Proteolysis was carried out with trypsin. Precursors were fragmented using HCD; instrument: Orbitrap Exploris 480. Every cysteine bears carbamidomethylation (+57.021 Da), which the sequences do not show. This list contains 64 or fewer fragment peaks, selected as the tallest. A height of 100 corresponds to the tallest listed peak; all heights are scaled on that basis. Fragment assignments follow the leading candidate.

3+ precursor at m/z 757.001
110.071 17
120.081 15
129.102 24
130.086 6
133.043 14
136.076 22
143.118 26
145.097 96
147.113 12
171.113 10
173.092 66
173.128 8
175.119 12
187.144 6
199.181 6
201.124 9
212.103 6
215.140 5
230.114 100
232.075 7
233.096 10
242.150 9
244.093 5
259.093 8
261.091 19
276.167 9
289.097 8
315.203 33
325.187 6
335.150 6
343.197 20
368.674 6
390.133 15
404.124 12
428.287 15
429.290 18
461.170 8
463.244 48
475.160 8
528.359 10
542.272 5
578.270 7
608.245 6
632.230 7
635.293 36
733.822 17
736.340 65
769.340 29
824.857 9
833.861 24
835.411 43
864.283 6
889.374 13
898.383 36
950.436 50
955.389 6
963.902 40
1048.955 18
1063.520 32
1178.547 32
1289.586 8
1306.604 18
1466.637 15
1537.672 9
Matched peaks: 129.10 [y1-H2O], 130.09 [y1-NH3], 133.04 [immonium C(cam)], 143.12 [int GL-CO], 145.10 [a2], 147.11 [y1], 171.11 [int GL], 173.09 [b2], 173.13 [int VT-CO], 201.12 [int VT], 212.10 [b3-H2O], 230.11 [b3], 232.08 [int AC], 233.10 [int ME-CO], 242.15 [int AGL], 244.09 [int QD], 259.09 [int EE], 261.09 [int ME], 289.10 [int CQ], 315.20 [a4], 325.19 [b4-H2O], 343.20 [b4], 368.67 [y6++], 390.13 [int MEE], 404.12 [int CQD], 461.17 [int MEEA], 463.24 [y3], 475.16 [int ACQD], 578.27 [y4], 635.29 [y5], 733.82 [y12++], 736.34 [y6], 769.34 [y13++], 824.86 [y14-H2O++], 833.86 [y14++], 835.41 [y7], 889.37 [y15-H2O++], 898.38 [y15++], 950.44 [y8], 955.39 [y16-NH3++], 963.90 [y16++], 1048.96 [y18++], 1063.52 [y9], 1178.55 [y10], 1289.59 [y11-NH3], 1306.60 [y11], 1466.64 [y12], 1537.67 [y13]
Peptide call: TAGLMEEACQDLDVTGDCRK (near certain)
Modified residues: only the fixed ones
Molecular formula: C89H149N27O36S3
Monoisotopic mass: 2267.9821 Da
Share of listed intensity explained: 87%
Stretches of unproven order: T1-A2, C18-R19